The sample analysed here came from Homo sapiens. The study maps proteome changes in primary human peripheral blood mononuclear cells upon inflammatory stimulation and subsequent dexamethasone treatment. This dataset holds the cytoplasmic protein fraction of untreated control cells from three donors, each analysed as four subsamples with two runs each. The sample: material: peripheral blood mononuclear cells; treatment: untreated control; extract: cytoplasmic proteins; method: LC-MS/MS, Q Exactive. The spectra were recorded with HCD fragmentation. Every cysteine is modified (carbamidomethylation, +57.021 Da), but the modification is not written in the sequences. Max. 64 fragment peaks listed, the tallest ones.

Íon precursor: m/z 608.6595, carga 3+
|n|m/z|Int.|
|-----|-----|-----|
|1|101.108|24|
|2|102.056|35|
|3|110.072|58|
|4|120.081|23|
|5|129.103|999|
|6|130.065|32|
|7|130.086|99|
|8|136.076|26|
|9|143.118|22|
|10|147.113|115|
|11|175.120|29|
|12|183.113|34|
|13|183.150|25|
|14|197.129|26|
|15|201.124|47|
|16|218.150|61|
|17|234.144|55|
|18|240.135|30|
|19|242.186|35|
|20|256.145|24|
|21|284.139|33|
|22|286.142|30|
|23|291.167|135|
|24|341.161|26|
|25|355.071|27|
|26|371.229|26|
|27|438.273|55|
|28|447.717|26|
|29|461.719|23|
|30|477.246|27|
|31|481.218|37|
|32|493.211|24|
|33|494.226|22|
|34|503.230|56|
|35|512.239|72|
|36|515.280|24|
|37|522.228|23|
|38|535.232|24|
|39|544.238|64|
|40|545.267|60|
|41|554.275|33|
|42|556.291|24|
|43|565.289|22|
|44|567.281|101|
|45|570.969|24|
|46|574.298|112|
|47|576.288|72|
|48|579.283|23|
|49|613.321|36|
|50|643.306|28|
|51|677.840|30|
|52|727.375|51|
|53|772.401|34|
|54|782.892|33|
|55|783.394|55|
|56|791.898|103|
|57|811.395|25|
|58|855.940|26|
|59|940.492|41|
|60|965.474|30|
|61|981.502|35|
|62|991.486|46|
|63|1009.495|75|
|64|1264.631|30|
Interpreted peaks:
- 147.113: y1 +K
- 234.144: y2 +S
- 291.167: y3 +G
- 477.246: y4 +W
- 574.298: y5 +P
- 772.401: y7 +PT
- 940.492: y9 +PA
- 613.321: y11^2 +ER
- 677.840: y12^2 +E
- 727.375: y13^2 +V
- 791.898: y14^2 +E
- 855.940: y15^2 +K
- 570.969: y15^3
- 242.186: b2 +IK
- 371.229: b3 +E
- 129.103: y1-H2O
- 130.086: y1-NH3
- 556.291: y5-H2O
- 782.892: y14-H2O^2
- 341.161: internal-PWG
- 101.108: imm. K
- 102.056: imm. E
- 783.394: y14-H2O^2 iso1
Proposed peptides:
* IKEVEERPAPTPWGSK, 99%
Mods: none; Backbone bonds with an ion: 12 of 15; Protein's organism: Homo sapiens